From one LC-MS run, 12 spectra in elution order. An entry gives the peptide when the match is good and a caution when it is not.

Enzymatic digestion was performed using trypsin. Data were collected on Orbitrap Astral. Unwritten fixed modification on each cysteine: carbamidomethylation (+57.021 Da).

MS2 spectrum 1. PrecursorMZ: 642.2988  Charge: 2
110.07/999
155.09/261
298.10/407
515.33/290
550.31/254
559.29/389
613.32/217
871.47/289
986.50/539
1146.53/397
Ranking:
1) HCDQLAQQAGR, fairly confident
Explained intensity: 75% | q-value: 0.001
Peak annotations: imm(H) at 110.07 | b2 at 298.10 | y5 at 559.29 | y8 at 871.47 | y9 at 986.50 | y10 at 1146.53

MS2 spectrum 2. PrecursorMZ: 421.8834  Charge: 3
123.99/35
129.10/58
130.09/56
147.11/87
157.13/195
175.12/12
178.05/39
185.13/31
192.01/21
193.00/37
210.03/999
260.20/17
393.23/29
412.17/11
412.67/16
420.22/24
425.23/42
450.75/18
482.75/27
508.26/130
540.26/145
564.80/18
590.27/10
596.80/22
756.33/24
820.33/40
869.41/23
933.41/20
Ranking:
1) AIDDM(+15.99)RASGAIK, confident
Explained intensity: 42% | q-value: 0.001
Peak annotations: y1-H2O at 129.10 | y1-NH3 at 130.09 | y1 at 147.11 | a2 at 157.13 | b2 at 185.13 | y2 at 260.20 | y8-CH4SO 2+ at 393.23 | y8 2+ at 425.23 | y9-CH4SO 2+ at 450.75 | y9 2+ at 482.75 | y10-CH4SO 2+ at 508.26 | y10 2+ at 540.26 | y11-CH4SO 2+ at 564.80 | y11 2+ at 596.80 | b9-CH4SO at 869.41 | b9 at 933.41

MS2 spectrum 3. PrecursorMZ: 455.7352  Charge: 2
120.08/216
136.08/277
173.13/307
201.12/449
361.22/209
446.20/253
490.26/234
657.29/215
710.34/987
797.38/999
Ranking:
1) ISGYESVR, leaning
2) LSGYESVR, doubtful
Peak annotations for the leading candidate: imm(Y) at 136.08 | a2 at 173.13 | b2 at 201.12 | y3 at 361.22 | y4 at 490.26 | y6 at 710.34 | y7 at 797.38

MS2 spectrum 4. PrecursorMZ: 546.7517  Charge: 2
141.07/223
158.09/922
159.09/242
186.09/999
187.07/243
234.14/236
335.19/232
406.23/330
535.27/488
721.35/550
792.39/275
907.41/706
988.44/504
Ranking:
1) NADAWEATSK, confident
Explained intensity: 84% | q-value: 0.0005
Peak annotations: a2 at 158.09 | imm(W) at 159.09 | b2 at 186.09 | y2 at 234.14 | y3 at 335.19 | y4 at 406.23 | y5 at 535.27 | y6 at 721.35 | y7 at 792.39 | y8 at 907.41

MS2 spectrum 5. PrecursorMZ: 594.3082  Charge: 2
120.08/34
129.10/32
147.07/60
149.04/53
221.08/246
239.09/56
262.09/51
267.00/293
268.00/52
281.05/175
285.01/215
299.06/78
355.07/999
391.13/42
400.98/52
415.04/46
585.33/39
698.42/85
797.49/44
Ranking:
1) M(+15.99)NEVLAEIPR, fairly confident
Explained intensity: 10% | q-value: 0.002
Peak annotations: b2 at 262.09 | b3 at 391.13 | y5 at 585.33 | y6 at 698.42 | y7 at 797.49

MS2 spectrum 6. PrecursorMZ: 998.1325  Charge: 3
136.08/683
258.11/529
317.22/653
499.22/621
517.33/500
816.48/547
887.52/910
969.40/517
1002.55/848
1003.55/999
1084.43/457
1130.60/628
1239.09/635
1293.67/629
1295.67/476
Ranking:
1) AGETSAPYEHAAQGDDVYQDAGEISLGIK, fairly confident
Explained intensity: 78% | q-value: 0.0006
Peak annotations: imm(Y) at 136.08 | b3 at 258.11 | y3 at 317.22 | b6-H2O at 499.22 | y5 at 517.33 | y8 at 816.48 | y9 at 887.52 | y10 at 1002.55 | y10 isotope at 1003.55 | y11 at 1130.60 | y12 at 1293.67

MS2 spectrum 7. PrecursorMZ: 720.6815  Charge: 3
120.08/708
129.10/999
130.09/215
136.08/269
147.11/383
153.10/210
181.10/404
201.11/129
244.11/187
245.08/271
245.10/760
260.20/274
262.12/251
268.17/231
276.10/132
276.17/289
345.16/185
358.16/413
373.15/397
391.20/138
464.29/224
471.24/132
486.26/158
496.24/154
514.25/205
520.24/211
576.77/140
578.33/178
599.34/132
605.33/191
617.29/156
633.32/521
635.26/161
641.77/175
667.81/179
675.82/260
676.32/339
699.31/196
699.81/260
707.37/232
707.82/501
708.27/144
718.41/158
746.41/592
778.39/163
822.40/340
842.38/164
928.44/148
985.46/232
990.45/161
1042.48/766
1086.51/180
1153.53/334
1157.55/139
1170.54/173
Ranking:
1) FKDEIIPM(+15.99)QGYDENGFLK, confident
Explained intensity: 73% | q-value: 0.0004
Peak annotations: imm(F) at 120.08 | y1-H2O at 129.10 | y1-NH3 at 130.09 | imm(Y) at 136.08 | y1 at 147.11 | int(DE) at 245.08 | int(PM(+15.99)) at 245.10 | y2 at 260.20 | int(M(+15.99)Q) at 276.10 | b2 at 276.17 | int(DEI) at 358.16 | int(PM(+15.99)Q) at 373.15 | b3 at 391.20 | y4 at 464.29 | int(DEII) at 471.24 | int(KDEI) at 486.26 | b4 at 520.24 | y10-H2O 2+ at 576.77 | y5 at 578.33 | a5 at 605.33 | b5 at 633.32 | y12-CH4SO 2+ at 675.82 | y12-CH4SO 2+ isotope at 676.32 | y12-NH3 2+ at 699.31 | y12-NH3 2+ isotope at 699.81 | y6 at 707.37 | y12 2+ at 707.82 | int(PM(+15.99)QGYD) at 708.27 | a6 at 718.41 | b6 at 746.41 | y7 at 822.40 | y8 at 985.46 | y9 at 1042.48 | y10 at 1170.54

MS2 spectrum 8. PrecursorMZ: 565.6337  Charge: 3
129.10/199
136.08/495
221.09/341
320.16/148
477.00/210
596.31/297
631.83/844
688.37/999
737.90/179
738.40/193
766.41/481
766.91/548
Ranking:
1) YGVIAGEEIRDGIFR, fairly confident
Explained intensity: 92% | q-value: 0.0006
Peak annotations: imm(Y) at 136.08 | b2 at 221.09 | b3 at 320.16 | y10 2+ at 596.31 | y11 2+ at 631.83 | y12 2+ at 688.37 | y13 2+ at 737.90 | y13 2+ isotope at 738.40 | y14 2+ at 766.41 | y14 2+ isotope at 766.91

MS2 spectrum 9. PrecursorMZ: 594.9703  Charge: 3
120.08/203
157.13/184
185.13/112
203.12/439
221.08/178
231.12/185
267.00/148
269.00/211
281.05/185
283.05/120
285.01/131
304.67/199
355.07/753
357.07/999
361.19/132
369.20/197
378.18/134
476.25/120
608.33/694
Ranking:
1) MVFVNLGEDGLPAAHGR, fairly confident
Explained intensity: 41% | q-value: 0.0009
Peak annotations: imm(F) at 120.08 | a2 at 203.12 | b2 at 231.12 | y6 2+ at 304.67 | int(FVN) at 361.19 | y3 at 369.20 | b3 at 378.18 | y6 at 608.33

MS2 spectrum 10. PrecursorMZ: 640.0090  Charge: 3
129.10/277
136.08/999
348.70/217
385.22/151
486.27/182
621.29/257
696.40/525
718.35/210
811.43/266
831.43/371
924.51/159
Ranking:
1) KANFADAIYLDPLTHTK, fairly confident
Explained intensity: 93% | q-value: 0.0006
Peak annotations: y1-H2O at 129.10 | imm(Y) at 136.08 | y6 2+ at 348.70 | y3 at 385.22 | y4 at 486.27 | y6 at 696.40 | b7 at 718.35 | y7 at 811.43 | b8 at 831.43 | y8 at 924.51

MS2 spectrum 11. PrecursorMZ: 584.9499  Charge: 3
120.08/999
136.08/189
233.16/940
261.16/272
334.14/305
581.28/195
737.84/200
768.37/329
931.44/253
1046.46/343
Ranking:
1) LFEGFLDYAEQHQR, fairly confident
Explained intensity: 95% | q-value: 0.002
Peak annotations: imm(F) at 120.08 | imm(Y) at 136.08 | a2 at 233.16 | b2 at 261.16 | int(FEG) at 334.14 | y12-H2O 2+ at 737.84 | y6 at 768.37 | y7 at 931.44 | y8 at 1046.46

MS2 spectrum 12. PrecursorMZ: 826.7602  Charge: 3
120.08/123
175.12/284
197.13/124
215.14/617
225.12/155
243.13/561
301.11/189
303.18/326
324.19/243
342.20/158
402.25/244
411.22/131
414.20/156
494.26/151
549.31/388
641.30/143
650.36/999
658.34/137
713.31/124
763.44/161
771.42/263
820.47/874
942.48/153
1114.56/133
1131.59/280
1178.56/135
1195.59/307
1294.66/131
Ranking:
1) EIVSTQIANDLVNNM(+15.99)GITFVQR, confident
Explained intensity: 89% | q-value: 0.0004
Peak annotations: imm(F) at 120.08 | y1 at 175.12 | a2 at 215.14 | b2-H2O at 225.12 | b2 at 243.13 | int(AND) at 301.11 | y2 at 303.18 | b3-H2O at 324.19 | b3 at 342.20 | y3 at 402.25 | b4-H2O at 411.22 | int(IAND) at 414.20 | y4 at 549.31 | y5 at 650.36 | b6 at 658.34 | y6 at 763.44 | b7 at 771.42 | y7 at 820.47 | y10-CH4SO at 1131.59 | y10-NH3 at 1178.56 | y10 at 1195.59 | y11 at 1294.66